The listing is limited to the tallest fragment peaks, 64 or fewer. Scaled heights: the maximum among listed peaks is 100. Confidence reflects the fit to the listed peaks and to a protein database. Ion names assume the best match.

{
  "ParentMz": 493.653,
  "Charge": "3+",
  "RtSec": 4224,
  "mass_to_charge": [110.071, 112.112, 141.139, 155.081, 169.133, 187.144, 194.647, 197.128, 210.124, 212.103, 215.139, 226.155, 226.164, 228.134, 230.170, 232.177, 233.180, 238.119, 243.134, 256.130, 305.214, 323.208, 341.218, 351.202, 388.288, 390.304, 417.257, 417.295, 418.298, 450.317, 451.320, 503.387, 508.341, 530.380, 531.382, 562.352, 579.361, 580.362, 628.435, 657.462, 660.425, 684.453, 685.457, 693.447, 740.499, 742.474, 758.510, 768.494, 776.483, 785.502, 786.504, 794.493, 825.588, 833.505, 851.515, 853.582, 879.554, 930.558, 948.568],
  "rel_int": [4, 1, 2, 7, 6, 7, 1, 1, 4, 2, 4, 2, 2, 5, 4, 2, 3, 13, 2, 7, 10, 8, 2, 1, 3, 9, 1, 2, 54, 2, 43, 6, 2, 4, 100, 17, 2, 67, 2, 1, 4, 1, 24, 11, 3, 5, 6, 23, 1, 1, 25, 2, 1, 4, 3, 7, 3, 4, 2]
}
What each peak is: 451.32: y1, 226.16: y1(2+), 580.36: y2, 693.45: y3, 794.49: y4, 851.52: y5, 948.57: y6, 418.30: b1, 531.38: b2, 628.44: b3, 685.46: b4, 786.50: b5, 562.35: y2-H2O, 776.48: y4-H2O, 833.51: y5-H2O, 417.26: y5-H2O(2+), 930.56: y6-H2O, 768.49: b5-H2O, 390.30: a1, 503.39: a2, 657.46: a4, 758.51: a5, 155.08: internal PG, 187.14: internal TI-CO, 197.13: internal TI-H2O, 215.14: internal TI, 238.12: internal PGT-H2O, 243.13: internal IE, 256.13: internal PGT, 305.21: cleaved tag
Peptide candidates:
- (tmtpro)-LLPGTIEK(tmtpro): high
Mods: a TMTpro tag on the N-terminus and a TMTpro tag on K8 | Intensity explained: 84% | Bonds covered: 7 of 7 | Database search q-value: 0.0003 | Protein's organism: Rattus norvegicus | Measured neutral mass: 1477.937 Da | Residues the ladder does not order: none

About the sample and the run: Organism(s): Rattus norvegicus. Recorded for this sample: material: hippocampus; time: aged (70 weeks old at start); tmt mix: ethanol gavage and water gavage rats; fraction: 15. Digestion protease: trypsin. Spectrometer: Q Exactive HF.